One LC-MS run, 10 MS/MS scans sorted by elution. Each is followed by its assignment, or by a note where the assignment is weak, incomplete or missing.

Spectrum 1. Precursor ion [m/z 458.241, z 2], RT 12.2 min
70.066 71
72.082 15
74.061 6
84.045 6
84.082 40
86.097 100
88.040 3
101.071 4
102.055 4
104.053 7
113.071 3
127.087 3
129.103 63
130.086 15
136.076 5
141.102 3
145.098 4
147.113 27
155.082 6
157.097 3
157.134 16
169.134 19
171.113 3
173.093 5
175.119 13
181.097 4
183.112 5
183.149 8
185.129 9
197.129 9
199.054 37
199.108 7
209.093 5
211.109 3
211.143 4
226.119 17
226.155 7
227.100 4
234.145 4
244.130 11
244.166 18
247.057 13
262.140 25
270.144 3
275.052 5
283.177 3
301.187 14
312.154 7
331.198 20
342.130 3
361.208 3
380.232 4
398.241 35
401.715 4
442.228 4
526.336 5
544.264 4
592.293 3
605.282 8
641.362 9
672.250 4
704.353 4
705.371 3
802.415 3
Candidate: LNDLEPSK
Certainty: 55%
Competing matches: anything else [45%]
Neutral mass: 914.467 Da
Ion assignments: imm(P) = 70.066; imm(E-H2O) = 84.045; imm(K-NH3) = 84.082; imm(L/I) = 86.097; imm(D) = 88.040; imm(E) = 102.055; y1-H2O+ = 129.103; y1-NH3+ = 130.086; y1+ = 147.113; b2-NH3+ = 211.109; y2+ = 234.145; y3+ = 331.198; y4-H2O+ = 442.228

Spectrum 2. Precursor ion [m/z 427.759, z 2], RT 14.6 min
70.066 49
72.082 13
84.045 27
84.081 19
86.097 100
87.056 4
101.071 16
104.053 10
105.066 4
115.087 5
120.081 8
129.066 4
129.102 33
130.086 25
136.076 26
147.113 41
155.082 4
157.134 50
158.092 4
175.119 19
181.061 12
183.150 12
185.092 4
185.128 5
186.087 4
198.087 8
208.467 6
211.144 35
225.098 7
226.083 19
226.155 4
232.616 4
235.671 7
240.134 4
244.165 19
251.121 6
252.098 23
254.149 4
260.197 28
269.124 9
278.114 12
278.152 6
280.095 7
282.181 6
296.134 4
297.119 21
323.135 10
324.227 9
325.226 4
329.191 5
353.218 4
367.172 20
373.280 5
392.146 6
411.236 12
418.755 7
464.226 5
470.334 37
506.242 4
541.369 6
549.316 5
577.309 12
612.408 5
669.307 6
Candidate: QNAAPLIK
Certainty: 99%
Molecular formula: C38H67N11O11
Intensity explained: 64%
Protein: Nucleoside-diphosphate kinase (AK5, A0ABI7Y9A9)
Neutral mass: 853.503 Da
Ion assignments: imm(P) = 70.066; imm(Q-NH3) = 84.045; imm(K-NH3) = 84.081; imm(L/I) = 86.097; imm(N) = 87.056; a1+ = 101.071; y1-H2O+ = 129.102; y1-NH3+ = 130.086; y1+ = 147.113; int NA-CO = 158.092; int PL-CO = 183.150; int NA = 186.087; int PL = 211.144; b2-H2O+ = 225.098; b2-NH3+ = 226.083; y4++ = 235.671; int AAP = 240.134; y2+ = 260.197; int APL = 282.181; b3-H2O+ = 296.134; b3-NH3+ = 297.119; int PLI = 324.227; int AAPL = 353.218; b4-H2O+ = 367.172; y3+ = 373.280; precursor-H2O++ = 418.755; b5-H2O+ = 464.226; y4+ = 470.334; y5+ = 541.369; b6-H2O+ = 577.309; y6+ = 612.408

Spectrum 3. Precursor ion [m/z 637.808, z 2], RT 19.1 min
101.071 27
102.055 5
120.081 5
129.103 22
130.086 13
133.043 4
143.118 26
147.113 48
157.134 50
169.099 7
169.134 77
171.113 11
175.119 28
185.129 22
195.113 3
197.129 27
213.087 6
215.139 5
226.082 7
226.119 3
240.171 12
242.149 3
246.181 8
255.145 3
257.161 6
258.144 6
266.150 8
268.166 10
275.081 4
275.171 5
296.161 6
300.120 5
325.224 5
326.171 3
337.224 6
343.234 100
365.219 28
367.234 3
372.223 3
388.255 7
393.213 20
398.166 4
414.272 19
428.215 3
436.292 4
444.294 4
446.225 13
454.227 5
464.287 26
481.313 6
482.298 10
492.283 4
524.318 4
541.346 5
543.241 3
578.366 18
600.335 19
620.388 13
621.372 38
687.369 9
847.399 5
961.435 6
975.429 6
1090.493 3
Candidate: ALENC(+57.02)SPDLQK
Certainty: 99%
Molecular formula: C52H87N15O20S
Intensity explained: 32%
Protein: Carbonyl reductase (NADPH) (CBR3, A0ABI8AHP1)
Neutral mass: 1273.601 Da
Ion assignments: imm(Q) = 101.071; imm(E) = 102.055; y1-H2O+ = 129.103; y1-NH3+ = 130.086; imm(C(cam)) = 133.043; y1+ = 147.113; a2+ = 157.134; b2+ = 185.129; y2-H2O+ = 257.161; y2-NH3+ = 258.144; y2+ = 275.171; b3-H2O+ = 296.161; int SPD = 300.120; int PDL = 326.171; y3+ = 388.255; b4+ = 428.215; int PDLQ = 454.227; y5+ = 600.335; y6+ = 687.369; y7+ = 847.399; y8+ = 961.435; y9+ = 1090.493

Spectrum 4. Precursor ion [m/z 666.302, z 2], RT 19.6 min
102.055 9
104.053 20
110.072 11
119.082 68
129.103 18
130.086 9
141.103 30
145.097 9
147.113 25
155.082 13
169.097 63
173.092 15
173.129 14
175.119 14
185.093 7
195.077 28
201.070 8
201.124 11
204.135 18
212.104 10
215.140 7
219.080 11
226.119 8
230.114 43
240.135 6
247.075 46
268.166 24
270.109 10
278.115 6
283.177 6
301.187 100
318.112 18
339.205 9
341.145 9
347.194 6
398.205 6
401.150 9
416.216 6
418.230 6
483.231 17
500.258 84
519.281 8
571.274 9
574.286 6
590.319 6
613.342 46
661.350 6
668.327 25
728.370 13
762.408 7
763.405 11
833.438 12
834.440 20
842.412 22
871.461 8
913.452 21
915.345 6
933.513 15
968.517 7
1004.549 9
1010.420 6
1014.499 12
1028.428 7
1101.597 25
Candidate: MDATANDIPNNR
Certainty: 99%
Molecular formula: C52H86N18O21S
Intensity explained: 29%
Protein: Protein disulfide-isomerase (PDIA4, A0ABI8A4T8)
Neutral mass: 1330.589 Da
Ion assignments: imm(M) = 104.053; y1+ = 175.119; a2+ = 219.080; b2+ = 247.075; b3+ = 318.112; b4-H2O+ = 401.150; y4-NH3+ = 483.231; y4+ = 500.258; y5+ = 613.342; y6+ = 728.370; y7+ = 842.412; y8+ = 913.452; y9+ = 1014.499
Likely interfering peptide: TQPAVATAATAAEK [z=2] - y1+ = 147.113; b2+ = 230.114; y3+ = 347.194; b4+ = 398.205; y4+ = 418.230; y5+ = 519.281; y6+ = 590.319; y7+ = 661.350; y9+ = 833.438

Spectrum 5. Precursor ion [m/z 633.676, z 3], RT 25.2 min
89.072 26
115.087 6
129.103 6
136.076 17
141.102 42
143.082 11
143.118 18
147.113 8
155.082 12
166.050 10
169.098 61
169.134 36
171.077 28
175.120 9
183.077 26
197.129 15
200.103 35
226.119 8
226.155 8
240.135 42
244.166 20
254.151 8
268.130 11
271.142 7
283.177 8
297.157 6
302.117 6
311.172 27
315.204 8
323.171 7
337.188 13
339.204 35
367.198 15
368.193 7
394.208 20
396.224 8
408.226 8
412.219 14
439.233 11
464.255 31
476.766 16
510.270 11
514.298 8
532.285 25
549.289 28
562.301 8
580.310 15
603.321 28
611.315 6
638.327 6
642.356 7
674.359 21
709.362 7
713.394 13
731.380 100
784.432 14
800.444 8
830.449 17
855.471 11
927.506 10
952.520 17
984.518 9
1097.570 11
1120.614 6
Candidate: AQPAAATPAPAPAAAQAQAPK
Certainty: 99%
Molecular formula: C83H135N25O26
Intensity explained: 35%
Protein: Large ribosomal subunit protein eL29 (RPL29, A0ABI8A1R0)
Neutral mass: 1898.006 Da
Ion assignments: y1-H2O+ = 129.103; y1+ = 147.113; b2-NH3+ = 183.077; b2+ = 200.103; y2-H2O+ = 226.155; int PAA = 240.135; y2+ = 244.166; int AAQ = 271.142; b3+ = 297.157; int PAAA = 311.172; y3+ = 315.204; int PAPA = 337.188; int TPAP = 367.198; b4+ = 368.193; int PAPAA = 408.226; int PAAAT = 412.219; b5+ = 439.233; y10++ = 476.766; b6+ = 510.270; y5+ = 514.298; b7+ = 611.315; y6+ = 642.356; y7+ = 713.394; y8+ = 784.432; y9+ = 855.471; y10+ = 952.520; b13-H2O+ = 1097.570; y12+ = 1120.614

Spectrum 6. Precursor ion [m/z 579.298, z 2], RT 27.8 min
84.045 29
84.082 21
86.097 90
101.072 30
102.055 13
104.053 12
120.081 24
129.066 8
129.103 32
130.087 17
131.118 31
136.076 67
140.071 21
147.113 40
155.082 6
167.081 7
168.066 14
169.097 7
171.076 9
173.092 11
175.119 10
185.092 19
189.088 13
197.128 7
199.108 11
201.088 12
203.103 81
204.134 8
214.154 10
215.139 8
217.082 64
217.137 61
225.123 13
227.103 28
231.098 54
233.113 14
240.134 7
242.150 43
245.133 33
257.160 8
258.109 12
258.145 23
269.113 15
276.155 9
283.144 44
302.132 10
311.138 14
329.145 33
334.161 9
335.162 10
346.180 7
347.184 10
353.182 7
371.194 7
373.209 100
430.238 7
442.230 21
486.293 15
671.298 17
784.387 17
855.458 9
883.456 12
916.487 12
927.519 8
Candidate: TEAEQIIPEK
Certainty: 90%
Molecular formula: C50H84N12O19
Intensity explained: 45%
Protein: Piccolo presynaptic cytomatrix protein (PCLO, A0ABI7YPI8)
Neutral mass: 1156.581 Da
Ion assignments: imm(E-H2O) = 84.045; imm(K-NH3) = 84.082; imm(L/I) = 86.097; imm(Q) = 101.072; imm(E) = 102.055; y1-H2O+ = 129.103; y1-NH3+ = 130.087; y1+ = 147.113; a2+ = 203.103; b2+ = 231.098; y2-H2O+ = 258.145; y2+ = 276.155; b3+ = 302.132; int AEQ = 329.145; int EQI-H2O = 353.182; int EQI = 371.194; y3+ = 373.209; int AEQI = 442.230; y4+ = 486.293; y8+ = 927.519

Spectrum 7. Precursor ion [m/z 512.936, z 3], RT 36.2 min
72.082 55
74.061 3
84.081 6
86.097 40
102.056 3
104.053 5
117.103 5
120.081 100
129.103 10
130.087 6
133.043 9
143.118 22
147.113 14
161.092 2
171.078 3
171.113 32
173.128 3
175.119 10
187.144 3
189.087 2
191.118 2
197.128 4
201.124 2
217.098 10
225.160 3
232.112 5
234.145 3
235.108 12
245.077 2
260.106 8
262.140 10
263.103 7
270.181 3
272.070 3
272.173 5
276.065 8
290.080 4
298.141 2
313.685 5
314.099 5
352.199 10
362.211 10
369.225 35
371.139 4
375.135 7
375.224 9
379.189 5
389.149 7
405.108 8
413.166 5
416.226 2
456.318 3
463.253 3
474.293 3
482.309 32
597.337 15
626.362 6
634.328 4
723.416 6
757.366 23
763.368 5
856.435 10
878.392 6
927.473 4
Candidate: TSTGSAAVSAAAVATGSK
Certainty: 60%
Competing matches: anything else [40%]
Neutral mass: 1535.786 Da
Ion assignments: imm(V) = 72.082; y1++ = 74.061; imm(K-NH3) = 84.081; y1-H2O+ = 129.103; y1-NH3+ = 130.087; y1+ = 147.113; a2+ = 161.092; b2-H2O+ = 171.078; b2+ = 189.087; y2+ = 234.145; a3+ = 262.140; y5+ = 463.253
Likely interfering peptide: FDEC(+57.02)VLDK [z=2] - b2+ = 263.103; y3+ = 375.224; y4+ = 474.293; y5+ = 634.328; y6+ = 763.368; y7+ = 878.392

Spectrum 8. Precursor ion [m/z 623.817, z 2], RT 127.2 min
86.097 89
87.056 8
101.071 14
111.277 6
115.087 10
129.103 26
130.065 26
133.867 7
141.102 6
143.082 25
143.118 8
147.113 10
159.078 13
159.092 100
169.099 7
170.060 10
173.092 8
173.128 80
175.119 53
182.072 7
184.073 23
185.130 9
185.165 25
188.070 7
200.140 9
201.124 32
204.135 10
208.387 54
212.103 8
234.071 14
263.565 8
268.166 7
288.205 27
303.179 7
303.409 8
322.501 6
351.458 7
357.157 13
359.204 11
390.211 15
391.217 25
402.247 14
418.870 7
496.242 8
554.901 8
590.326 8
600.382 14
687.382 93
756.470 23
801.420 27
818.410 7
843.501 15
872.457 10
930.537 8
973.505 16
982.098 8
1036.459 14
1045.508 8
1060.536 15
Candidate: WSTANPSTVAGR
Certainty: 99%
Molecular formula: C53H83N17O18
Intensity explained: 32%
Protein: TOG domain-containing protein (CLASP2, A0ABI7WBB5)
Neutral mass: 1245.619 Da
Ion assignments: imm(N) = 87.056; imm(W) = 159.092; y1+ = 175.119; y3+ = 303.179; b3-H2O+ = 357.157; y4+ = 402.247; y6+ = 590.326; y7+ = 687.382; y8+ = 801.420; y9+ = 872.457; y10+ = 973.505; y11+ = 1060.536

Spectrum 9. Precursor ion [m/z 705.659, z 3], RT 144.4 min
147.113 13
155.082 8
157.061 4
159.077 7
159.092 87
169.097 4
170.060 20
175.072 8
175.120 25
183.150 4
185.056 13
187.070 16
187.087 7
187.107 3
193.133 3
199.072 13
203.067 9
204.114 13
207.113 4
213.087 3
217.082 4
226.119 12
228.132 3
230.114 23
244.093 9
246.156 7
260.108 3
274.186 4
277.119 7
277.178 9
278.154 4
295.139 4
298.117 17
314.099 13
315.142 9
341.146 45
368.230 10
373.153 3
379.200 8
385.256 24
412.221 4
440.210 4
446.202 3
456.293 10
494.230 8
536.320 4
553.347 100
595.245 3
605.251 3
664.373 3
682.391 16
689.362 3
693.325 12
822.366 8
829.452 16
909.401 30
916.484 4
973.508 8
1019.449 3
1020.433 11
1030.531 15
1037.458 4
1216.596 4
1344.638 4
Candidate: DSEPGADVGAGEGGSFEPAPLR
Certainty: 99%
Molecular formula: C89H135N25O35
Intensity explained: 48%
Protein: BTB domain-containing protein (KBTBD11, A0ABI7VX12)
Neutral mass: 2113.955 Da
Ion assignments: a2+ = 175.072; y1+ = 175.120; b2-H2O+ = 185.056; y3++ = 193.133; b2+ = 203.067; int PGA = 226.119; int VGA = 228.132; int GAD = 244.093; y5++ = 277.178; b3-H2O+ = 314.099; int PGAD = 341.146; y3-NH3+ = 368.230; y3+ = 385.256; y4+ = 456.293; y5-NH3+ = 536.320; y5+ = 553.347; y6-H2O+ = 664.373; y6+ = 682.391; y7+ = 829.452; y8+ = 916.484; y9+ = 973.508; y10+ = 1030.531; y12+ = 1216.596; y14+ = 1344.638

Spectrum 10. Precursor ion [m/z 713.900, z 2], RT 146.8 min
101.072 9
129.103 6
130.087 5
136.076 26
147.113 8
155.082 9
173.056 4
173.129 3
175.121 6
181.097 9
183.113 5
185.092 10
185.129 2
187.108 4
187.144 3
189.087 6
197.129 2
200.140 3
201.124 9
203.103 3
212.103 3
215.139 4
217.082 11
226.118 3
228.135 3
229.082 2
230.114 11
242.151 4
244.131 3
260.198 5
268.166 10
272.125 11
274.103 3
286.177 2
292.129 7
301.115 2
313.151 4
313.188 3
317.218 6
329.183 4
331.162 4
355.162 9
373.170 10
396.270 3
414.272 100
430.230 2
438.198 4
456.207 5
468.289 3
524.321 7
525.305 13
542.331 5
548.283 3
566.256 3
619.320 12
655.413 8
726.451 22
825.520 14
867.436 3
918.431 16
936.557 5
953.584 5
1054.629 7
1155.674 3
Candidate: GDVTTQVALQPGLK
Certainty: 99%
Molecular formula: C62H107N17O21
Intensity explained: 72%
Protein: Superoxide dismutase (SOD2, A0ABI7Z3P6)
Neutral mass: 1425.785 Da
Ion assignments: imm(Q) = 101.072; y1-H2O+ = 129.103; y1-NH3+ = 130.087; y1+ = 147.113; int PG = 155.082; b2+ = 173.056; int VT-CO = 173.129; int VT-H2O = 183.113; int TT-H2O = 185.092; int AL = 185.129; int QV-CO = 200.140; int VT = 201.124; int TT = 203.103; int TQ-H2O = 212.103; int QP = 226.118; int QV = 228.135; int TQ = 230.114; int LQ = 242.151; a3+ = 244.131; y2+ = 260.198; int PGL = 268.166; b3+ = 272.125; int TTQ-H2O = 313.151; int ALQ = 313.188; y3+ = 317.218; int TQV = 329.183; int TTQ = 331.162; b4-H2O+ = 355.162; b4+ = 373.170; y4+ = 414.272; int VTTQ = 430.230; b5-H2O+ = 456.207; y5-NH3+ = 525.305; y5+ = 542.331; y6+ = 655.413; y7+ = 726.451; y8+ = 825.520; y9-NH3+ = 936.557; y9+ = 953.584; y10+ = 1054.629; y11+ = 1155.674

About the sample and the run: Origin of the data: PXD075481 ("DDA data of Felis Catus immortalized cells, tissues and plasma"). The sample was taken from Felis catus. The sample: material: brain tissue; health: healthy. Proteins were cut into peptides with trypsin. Acquisition details: instrument Q Exactive HF, fragmentation HCD.